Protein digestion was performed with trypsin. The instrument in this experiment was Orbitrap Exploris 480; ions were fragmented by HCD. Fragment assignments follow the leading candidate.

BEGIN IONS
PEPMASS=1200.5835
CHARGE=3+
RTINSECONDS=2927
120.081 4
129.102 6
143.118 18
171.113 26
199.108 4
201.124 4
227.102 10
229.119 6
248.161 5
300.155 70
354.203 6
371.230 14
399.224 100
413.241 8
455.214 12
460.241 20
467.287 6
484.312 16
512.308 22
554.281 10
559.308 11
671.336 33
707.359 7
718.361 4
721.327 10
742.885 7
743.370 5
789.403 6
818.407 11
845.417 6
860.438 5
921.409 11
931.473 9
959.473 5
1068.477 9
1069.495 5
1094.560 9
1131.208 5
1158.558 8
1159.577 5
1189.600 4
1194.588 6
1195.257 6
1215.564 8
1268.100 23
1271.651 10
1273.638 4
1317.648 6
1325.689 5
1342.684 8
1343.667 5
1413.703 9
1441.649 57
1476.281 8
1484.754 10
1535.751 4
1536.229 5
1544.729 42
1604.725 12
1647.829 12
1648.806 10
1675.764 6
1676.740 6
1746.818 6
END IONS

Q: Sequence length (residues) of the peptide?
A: 33 residues in total.

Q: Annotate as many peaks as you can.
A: Imm-F 120.081, y1-H2O 129.102, a2 143.118, b2 171.113, int. PE-CO 199.108, int. EV-CO 201.124, int. PE 227.102, int. EV 229.119, y2 248.161, b3 300.155, a4 371.230, b4 399.224, int. PEID 455.214, y4 460.241, a5 484.312, b5 512.308, int. PEIDV 554.281, y6 671.336, y12 2+ 721.327, y7 818.407, y8 921.409, y9 1068.477, parent-H2O 3+ 1194.588, y10 1215.564, y23 2+ 1268.100, y12 1441.649, y28-NH3 2+ 1536.229, y28 2+ 1544.729, y13 1604.725, y14 1675.764

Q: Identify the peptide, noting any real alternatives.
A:
1. GIEVIPEIDVPGHNQALAAAYPEFFCFPNPDTK 90%

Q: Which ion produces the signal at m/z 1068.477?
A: The peak at m/z 1068.477 belongs to y9, i.e. the last 9 residues (FCFPNPDTK), charge 1+.

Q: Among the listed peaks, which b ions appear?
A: b2, b3, b4 and b5.

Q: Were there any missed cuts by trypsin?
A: Zero.